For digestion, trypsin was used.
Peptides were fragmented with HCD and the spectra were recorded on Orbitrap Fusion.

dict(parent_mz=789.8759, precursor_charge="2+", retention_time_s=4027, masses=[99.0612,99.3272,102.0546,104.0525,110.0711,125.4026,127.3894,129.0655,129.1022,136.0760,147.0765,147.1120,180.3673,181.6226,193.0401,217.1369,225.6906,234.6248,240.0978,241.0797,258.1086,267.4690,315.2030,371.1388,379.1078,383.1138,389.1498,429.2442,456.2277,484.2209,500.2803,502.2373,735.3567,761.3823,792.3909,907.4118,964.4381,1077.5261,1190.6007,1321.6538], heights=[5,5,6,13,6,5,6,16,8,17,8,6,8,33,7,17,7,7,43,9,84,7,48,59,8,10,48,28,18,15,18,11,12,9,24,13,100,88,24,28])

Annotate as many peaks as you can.
102.0546 = a1, 104.0525 = imm(M), 129.1022 = y1-H2O, 136.0760 = imm(Y), 147.1120 = y1, 240.0978 = b2-H2O, 241.0797 = b2-NH3, 258.1086 = b2, 315.2030 = y3, 371.1388 = b3-H2O, 389.1498 = b3, 429.2442 = y4, 484.2209 = b4-H2O, 500.2803 = y5, 502.2373 = b4, 792.3909 = y7, 907.4118 = y8, 964.4381 = y9, 1077.5261 = y10, 1190.6007 = y11, 1321.6538 = y12

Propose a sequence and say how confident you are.
EQMILGDYEANPAK
Probability: 99%

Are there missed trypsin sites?
Zero missed sites.

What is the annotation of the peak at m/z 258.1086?
m/z 258.1086 represents b2, namely the first 2 residues (EQ), charge 1+.

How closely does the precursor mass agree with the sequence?
Error in ppm: -1.5 (calculated m/z 789.8771).

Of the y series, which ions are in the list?
y1, y3, y4, y5, y7, y8, y9, y10, y11 and y12.